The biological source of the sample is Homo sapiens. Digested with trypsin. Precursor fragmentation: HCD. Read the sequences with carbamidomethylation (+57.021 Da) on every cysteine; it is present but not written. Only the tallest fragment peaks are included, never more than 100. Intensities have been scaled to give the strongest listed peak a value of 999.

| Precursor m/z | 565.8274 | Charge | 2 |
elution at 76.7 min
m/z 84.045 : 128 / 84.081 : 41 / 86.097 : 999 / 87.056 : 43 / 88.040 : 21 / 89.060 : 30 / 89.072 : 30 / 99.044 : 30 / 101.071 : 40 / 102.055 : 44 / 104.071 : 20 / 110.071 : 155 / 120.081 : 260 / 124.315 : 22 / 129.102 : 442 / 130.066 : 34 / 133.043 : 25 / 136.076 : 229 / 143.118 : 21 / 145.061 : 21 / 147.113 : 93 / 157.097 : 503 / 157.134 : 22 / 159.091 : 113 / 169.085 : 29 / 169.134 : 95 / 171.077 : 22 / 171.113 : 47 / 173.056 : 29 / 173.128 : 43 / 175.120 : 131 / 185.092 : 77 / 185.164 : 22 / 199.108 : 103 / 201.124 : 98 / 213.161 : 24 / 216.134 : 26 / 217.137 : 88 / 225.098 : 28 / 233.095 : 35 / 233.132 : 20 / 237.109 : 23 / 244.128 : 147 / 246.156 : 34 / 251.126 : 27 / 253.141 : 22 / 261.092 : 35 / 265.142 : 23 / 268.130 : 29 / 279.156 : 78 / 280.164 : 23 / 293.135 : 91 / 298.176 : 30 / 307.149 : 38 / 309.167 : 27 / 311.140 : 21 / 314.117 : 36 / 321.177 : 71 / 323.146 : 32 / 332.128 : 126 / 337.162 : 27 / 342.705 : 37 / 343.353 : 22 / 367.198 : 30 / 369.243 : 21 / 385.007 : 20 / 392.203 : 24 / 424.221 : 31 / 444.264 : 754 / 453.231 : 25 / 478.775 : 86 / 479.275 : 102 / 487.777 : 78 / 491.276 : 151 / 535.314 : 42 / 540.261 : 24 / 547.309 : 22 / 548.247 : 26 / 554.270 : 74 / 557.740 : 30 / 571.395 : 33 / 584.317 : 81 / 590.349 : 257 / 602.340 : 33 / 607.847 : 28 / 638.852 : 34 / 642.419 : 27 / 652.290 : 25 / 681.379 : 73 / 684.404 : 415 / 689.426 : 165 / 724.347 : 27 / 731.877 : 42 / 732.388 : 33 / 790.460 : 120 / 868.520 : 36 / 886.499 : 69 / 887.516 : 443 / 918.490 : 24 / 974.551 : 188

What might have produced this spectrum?
[Carbamyl]-LSPTVVGLSSK
Match confidence: secure
Not ruled out: none in contention

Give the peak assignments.
ion	m/z
imm K-NH3	84.081
imm L/I	86.097
a1	129.102
GL-CO internal	143.118
y1	147.113
b1	157.097
GL internal	171.113
TV-CO internal	173.128
SP internal	185.092
PT internal	199.108
TV internal	201.124
a2	216.134
b2	244.128
PTV-H2O internal	280.164
PTV internal	298.176
y3	321.177
b4-H2O	424.221
y9²⁺	444.264
y10-H2O²⁺	478.775
y10-H2O²⁺ M+1	479.275
y10²⁺	487.777
y5	491.276
y6	590.349
y7	689.426
y8	790.460
y9	887.516
y10	974.551